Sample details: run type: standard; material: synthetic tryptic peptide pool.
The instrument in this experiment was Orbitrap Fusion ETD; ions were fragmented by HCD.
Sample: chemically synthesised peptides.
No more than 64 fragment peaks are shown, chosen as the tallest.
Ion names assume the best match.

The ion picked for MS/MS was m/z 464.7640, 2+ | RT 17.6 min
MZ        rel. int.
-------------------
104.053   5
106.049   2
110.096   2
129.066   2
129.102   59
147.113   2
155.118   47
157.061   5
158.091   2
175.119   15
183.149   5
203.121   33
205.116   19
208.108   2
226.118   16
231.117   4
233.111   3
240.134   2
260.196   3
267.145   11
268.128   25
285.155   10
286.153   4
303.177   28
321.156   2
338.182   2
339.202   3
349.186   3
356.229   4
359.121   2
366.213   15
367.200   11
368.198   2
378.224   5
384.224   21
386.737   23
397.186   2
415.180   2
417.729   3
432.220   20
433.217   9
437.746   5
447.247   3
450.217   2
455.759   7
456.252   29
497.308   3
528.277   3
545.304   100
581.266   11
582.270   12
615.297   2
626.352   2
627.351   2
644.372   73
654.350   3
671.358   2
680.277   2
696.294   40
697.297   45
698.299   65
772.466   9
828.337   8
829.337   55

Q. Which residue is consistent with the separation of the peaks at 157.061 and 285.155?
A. Gap 128.094: lysine (K), residue mass 128.095.

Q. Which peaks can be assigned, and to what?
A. y1 +R = 175.12; y2 +Q = 303.18; y3 +E = 432.22; y4 +I = 545.30; y5 +V = 644.37; y6 +K = 772.47; y6++ = 386.74; b1 +[Acetyl]-N = 157.06; b2 +K = 285.16; b3 +V = 384.22; b4 +I = 497.31; b5 +E = 626.35; y1-NH3 = 158.09; y2-NH3 = 286.15; y4-NH3 = 528.28; y5-NH3 = 627.35; y6-NH3++ = 378.22; b2-H2O = 267.15; b2-NH3 = 268.13; b3-H2O = 366.21; b3-NH3 = 367.20; a1 = 129.07; a3 = 356.23; parent-H2O++ = 455.76; parent-NH3++ = 456.25

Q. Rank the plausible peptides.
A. [Acetyl]-NKVIEQR
Probability: 85%
Next best: something else (15%)

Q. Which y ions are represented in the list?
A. y1, y2, y3, y4, y5 and y6.

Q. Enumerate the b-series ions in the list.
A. b1, b2, b3, b4 and b5.

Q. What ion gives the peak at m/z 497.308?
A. m/z 497.308, ion b4, the first 4 residues (NKVI), charge 1+.